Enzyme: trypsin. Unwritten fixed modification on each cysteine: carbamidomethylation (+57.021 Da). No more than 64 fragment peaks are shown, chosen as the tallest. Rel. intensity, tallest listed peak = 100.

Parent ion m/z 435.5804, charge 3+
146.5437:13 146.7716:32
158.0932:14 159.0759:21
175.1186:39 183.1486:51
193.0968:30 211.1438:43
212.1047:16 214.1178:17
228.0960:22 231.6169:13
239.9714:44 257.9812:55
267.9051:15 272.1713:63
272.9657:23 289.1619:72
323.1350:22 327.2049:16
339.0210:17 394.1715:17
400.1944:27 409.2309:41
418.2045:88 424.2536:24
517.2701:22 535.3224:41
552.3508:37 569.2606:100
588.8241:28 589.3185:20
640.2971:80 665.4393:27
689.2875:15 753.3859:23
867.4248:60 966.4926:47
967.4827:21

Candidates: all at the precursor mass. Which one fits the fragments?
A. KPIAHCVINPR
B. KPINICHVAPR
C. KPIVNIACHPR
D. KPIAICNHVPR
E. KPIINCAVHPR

C

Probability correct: 0.99
Identified fragments:
ion	m/z
y4	569.2606
y5	640.2971
y2	272.1713
y7	867.4248
y8	966.4926
b4-17(2+)	211.1438
y3	409.2309
b5-17	535.3224
y1	175.1186
b5	552.3508
y10(2+)	588.8241
b6	665.4393
int(PIVN)	424.2536
y6	753.3859
int(VN)	214.1178
int(IVN)	327.2049
y1-17	158.0932